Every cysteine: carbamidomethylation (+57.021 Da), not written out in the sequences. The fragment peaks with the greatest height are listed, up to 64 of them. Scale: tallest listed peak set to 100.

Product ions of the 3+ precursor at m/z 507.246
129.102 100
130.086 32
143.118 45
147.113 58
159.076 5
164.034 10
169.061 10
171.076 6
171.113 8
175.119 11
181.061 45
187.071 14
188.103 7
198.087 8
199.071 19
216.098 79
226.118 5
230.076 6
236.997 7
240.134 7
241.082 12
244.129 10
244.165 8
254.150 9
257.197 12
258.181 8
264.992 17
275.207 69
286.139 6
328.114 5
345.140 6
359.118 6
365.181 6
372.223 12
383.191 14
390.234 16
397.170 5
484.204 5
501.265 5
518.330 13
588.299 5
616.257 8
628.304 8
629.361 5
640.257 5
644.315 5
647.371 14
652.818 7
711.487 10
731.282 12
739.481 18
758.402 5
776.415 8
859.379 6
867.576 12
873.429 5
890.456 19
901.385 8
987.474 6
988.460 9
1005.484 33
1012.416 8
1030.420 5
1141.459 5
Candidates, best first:
1) SQEGIDNEEKDKK | confident, 99%
Share of listed intensity explained: 71%; Cleavages seen: 10 of 12; Source protein: Plasma membrane calcium-transporting ATPase 4 (ATP2B4, P23634); Organism: Homo sapiens; Precursor neutral mass: 1518.716 Da; Order not fixed by the main ion series: S1-Q2, G4-I5
Ion assignments:
129.102: y1-H2O
130.086: y1-NH3
143.118: GI-CO internal
147.113: y1
159.076: EG-CO internal
169.061: EG-H2O internal
171.113: GI internal
187.071: EG internal
188.103: a2
198.087: b2-H2O
199.071: b2-NH3
216.098: b2
230.076: DN internal
244.129: KD internal
257.197: y2-H2O
258.181: y2-NH3
275.207: y2
286.139: GID internal
328.114: b3-NH3
345.140: b3
359.118: DNE internal
372.223: y3-H2O
390.234: y3
501.265: EKDK internal
518.330: y4
588.299: y10++
629.361: y5-H2O
647.371: y5
652.818: y11++
758.402: y6-H2O
776.415: y6
873.429: y7-NH3
890.456: y7
987.474: y8-H2O
988.460: y8-NH3
1005.484: y8

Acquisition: Organism of origin: Homo sapiens. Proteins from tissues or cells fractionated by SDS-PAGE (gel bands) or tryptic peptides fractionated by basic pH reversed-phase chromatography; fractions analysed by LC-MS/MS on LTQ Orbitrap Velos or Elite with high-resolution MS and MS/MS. Sample conditions: clinical group: histologically normal; time: adult; material: rectum; extract: basic reversed-phase peptide fractionation; method: basic reversed-phase fractionation, LTQ Orbitrap Elite; fraction: 07. Method used for fragmentation: HCD.